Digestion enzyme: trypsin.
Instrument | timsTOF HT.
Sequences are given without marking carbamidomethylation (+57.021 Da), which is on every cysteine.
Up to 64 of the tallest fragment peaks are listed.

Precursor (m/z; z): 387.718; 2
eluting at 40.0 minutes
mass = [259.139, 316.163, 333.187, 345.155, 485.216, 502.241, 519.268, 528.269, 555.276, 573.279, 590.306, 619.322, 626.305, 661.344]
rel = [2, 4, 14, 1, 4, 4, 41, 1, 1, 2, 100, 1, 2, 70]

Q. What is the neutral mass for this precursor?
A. 773.421 Da, from (m/z − 1.00728) × 2.

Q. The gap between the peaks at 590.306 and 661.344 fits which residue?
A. Difference 71.038, in line with alanine (A) (residue mass 71.037).

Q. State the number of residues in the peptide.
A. The peptide is 7 residues long.

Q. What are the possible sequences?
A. LAAWGTR
Probability: 99%

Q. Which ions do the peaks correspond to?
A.
y2-17	259.14
y3-17	316.16
y3	333.19
int WGT	345.16
y4-17	502.24
y4	519.27
y5-17	573.28
y5	590.31
y6	661.34

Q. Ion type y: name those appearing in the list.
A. y3, y4, y5 and y6.